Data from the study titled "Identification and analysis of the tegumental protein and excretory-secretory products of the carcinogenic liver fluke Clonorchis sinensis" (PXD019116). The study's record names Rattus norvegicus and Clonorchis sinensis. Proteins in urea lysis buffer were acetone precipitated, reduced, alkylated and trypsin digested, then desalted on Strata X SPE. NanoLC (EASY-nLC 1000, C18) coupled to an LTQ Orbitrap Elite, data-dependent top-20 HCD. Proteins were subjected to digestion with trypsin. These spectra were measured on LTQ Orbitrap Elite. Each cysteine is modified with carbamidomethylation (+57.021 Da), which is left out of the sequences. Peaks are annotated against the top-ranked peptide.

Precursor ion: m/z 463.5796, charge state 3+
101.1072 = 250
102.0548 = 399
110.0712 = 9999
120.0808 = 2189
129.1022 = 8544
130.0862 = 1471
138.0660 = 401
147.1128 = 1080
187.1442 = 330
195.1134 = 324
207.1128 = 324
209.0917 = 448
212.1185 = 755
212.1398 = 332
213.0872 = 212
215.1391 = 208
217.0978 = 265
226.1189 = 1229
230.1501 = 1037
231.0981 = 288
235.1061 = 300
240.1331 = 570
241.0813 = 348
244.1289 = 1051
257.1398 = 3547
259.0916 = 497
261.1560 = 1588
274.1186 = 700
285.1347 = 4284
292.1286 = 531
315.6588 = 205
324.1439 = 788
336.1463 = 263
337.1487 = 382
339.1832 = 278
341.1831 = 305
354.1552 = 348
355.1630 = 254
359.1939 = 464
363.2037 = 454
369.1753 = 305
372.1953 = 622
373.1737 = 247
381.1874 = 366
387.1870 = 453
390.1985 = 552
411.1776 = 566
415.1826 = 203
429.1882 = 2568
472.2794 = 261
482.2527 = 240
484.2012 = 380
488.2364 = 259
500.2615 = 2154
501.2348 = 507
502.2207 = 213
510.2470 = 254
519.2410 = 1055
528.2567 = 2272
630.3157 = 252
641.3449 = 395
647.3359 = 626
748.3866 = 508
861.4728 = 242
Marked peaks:
101.1072	imm(K)
102.0548	imm(E)
110.0712	imm(H)
120.0808	imm(F)
129.1022	y1-H2O
130.0862	y1-NH3
147.1128	y1
187.1442	internal-LT-CO
207.1128	internal-FS-CO
212.1398	internal-TK-H2O
215.1391	internal-LT
217.0978	internal-FS-H2O
230.1501	internal-TK
231.0981	internal-EE-CO
235.1061	internal-FS
241.0813	internal-EE-H2O
244.1289	y2-NH3
257.1398	a2
259.0916	internal-EE
261.1560	y2
274.1186	internal-FSG-H2O
285.1347	b2
292.1286	internal-FSG
315.6588	y5-NH3++
341.1831	internal-TKE-H2O
354.1552	b3-H2O
359.1939	internal-TKE
369.1753	internal-KEE-H2O
373.1737	y3-NH3
387.1870	internal-KEE
390.1985	y3
411.1776	b4-H2O
429.1882	b4
472.2794	internal-LTKE
488.2364	internal-TKEE
500.2615	b9++
501.2348	y4-H2O
510.2470	b5-H2O
519.2410	y4
528.2567	b5
630.3157	y5-NH3
641.3449	b6
647.3359	y5
748.3866	y6
861.4728	y7
Putative peptide: HFSGVLTKEENK - 0.99
Modified residues: none
Formula: C61H97N17O20
Mass error: +5.3 ppm
Bonds covered: 9 of 11
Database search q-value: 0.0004
Residues whose order the peaks leave open: H1-F2, S3-G4